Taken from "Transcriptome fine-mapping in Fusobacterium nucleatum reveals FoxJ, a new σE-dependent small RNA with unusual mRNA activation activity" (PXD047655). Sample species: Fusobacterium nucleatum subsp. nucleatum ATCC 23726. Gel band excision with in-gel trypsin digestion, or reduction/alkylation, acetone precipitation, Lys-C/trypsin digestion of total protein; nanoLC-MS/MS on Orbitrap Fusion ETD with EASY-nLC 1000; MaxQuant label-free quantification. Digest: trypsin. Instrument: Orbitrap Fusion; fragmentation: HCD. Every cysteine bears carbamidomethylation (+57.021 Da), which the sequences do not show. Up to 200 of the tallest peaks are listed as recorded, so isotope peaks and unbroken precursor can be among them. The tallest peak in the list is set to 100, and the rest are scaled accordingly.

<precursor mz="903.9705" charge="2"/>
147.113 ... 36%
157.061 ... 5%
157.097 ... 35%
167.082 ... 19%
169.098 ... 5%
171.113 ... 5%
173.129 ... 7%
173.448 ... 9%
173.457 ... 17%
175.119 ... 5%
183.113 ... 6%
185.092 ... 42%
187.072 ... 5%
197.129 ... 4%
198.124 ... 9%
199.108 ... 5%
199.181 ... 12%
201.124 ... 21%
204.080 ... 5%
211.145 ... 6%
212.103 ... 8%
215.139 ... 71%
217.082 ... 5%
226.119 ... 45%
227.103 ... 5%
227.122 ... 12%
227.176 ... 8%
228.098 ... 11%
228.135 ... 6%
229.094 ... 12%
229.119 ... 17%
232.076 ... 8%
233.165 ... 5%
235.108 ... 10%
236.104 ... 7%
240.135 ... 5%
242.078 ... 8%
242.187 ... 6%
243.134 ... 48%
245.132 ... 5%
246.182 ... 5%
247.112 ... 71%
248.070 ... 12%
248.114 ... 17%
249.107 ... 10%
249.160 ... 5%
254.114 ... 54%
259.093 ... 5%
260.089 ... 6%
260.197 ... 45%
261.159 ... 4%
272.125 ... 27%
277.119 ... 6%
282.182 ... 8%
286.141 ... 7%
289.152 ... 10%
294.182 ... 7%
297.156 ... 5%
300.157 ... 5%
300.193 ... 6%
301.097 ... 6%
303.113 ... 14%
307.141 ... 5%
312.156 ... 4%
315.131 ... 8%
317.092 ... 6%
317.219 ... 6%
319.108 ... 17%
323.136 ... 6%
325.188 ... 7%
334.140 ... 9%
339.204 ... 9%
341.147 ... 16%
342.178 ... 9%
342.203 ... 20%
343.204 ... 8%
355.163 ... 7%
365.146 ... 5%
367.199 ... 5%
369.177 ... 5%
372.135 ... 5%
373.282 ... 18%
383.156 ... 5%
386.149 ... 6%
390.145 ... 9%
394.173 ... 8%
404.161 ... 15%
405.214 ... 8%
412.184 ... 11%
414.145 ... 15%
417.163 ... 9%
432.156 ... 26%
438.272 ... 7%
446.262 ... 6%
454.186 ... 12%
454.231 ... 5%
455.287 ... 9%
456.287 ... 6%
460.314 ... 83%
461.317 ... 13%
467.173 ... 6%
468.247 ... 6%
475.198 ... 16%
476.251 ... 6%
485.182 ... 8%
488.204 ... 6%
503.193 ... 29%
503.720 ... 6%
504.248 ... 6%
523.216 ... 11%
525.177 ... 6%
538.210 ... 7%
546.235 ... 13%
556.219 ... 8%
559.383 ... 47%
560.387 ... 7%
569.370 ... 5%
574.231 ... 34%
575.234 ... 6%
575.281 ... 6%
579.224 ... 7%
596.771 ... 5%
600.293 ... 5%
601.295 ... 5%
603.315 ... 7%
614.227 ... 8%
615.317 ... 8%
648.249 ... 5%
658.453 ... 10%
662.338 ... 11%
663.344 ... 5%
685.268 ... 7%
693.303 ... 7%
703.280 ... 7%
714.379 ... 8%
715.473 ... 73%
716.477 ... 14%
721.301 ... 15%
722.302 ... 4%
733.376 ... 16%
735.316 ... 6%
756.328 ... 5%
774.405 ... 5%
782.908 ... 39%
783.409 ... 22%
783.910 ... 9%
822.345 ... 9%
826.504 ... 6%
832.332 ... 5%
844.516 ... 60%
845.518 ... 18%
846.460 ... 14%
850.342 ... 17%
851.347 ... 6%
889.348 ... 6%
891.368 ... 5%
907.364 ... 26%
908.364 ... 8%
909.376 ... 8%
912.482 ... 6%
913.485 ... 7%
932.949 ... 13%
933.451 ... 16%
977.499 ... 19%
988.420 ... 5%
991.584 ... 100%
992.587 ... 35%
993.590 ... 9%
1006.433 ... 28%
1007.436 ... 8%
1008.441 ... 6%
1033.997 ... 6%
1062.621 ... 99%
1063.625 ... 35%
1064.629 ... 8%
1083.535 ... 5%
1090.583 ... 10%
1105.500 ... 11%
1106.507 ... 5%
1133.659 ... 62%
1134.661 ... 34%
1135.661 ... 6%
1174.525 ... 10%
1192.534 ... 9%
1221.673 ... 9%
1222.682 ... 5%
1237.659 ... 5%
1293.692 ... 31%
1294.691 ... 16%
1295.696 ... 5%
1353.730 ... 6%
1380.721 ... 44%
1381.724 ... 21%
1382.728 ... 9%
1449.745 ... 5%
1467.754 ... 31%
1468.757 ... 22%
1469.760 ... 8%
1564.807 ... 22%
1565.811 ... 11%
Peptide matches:
  IEPSSCAAFEGVVSLLK (prob. 0.99)
Modified residues: only the fixed ones
Calculated monoisotopic mass: 1805.9233 Da
Cleavages seen: 15 of 16
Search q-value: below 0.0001
From protein: Probable D-serine dehydratase (dsdA, Q8RFX6)
Precursor neutral mass: 1805.926 Da
Residues whose order the peaks leave open: I1-E2
Interpreted peaks: 991.58 is y9; 1062.62 is y10; 460.31 is y4; 715.47 is y7; 215.14 is a2; 1133.66 is y11; 844.52 is y8; 254.11 is PSS-H2O internal; 243.13 is b2; 559.38 is y5; 260.20 is y2; 1380.72 is y13; 185.09 is PS internal; 782.91 is y15++; 147.11 is y1; 1063.63 is y10 iso1; 992.59 is y9 iso1; 157.10 is GV internal; 574.23 is PSSCAA internal; 1134.66 is y11 iso1; 1467.75 is y14; 1293.69 is y12; 503.19 is PSSCA internal; 272.13 is PSS internal; 432.16 is PSSC internal; 783.41 is y15++ iso1; 1564.81 is y15; 1468.76 is y14 iso1; 201.12 is SL internal; 1381.72 is y13 iso1; 167.08 is PS-H2O internal; 373.28 is y3; 845.52 is y8 iso1; 319.11 is SCA internal; 1294.69 is y12 iso1; 303.11 is CAA internal; 716.48 is y7 iso1; 461.32 is y4 iso1; 248.07 is SC internal; 199.18 is LL-CO internal; 1565.81 is y15 iso1; 658.45 is y6; 334.14 is FEG internal; 993.59 is y9 iso2; 1382.73 is y13 iso2; 390.15 is SCAA internal; 783.91 is y15++ iso2; 282.18 is VSL-H2O internal; 1064.63 is y10 iso2; 227.18 is LL internal; 232.08 is CA internal; 1469.76 is y14 iso2; 560.39 is y5 iso1; 286.14 is EGV internal; 173.13 is SL-CO internal; 242.19 is y2-H2O; 277.12 is FE internal; 183.11 is SL-H2O internal; 300.19 is VSL internal; 575.23 is PSSCAA internal iso1; 1135.66 is y11 iso2; 826.50 is y8-H2O; 301.10 is SCA-H2O internal; 187.07 is EG internal; 204.08 is CA-CO internal; 199.11 is EP-CO internal; 1449.75 is y14-H2O; 227.10 is EP internal; 1295.70 is y12 iso2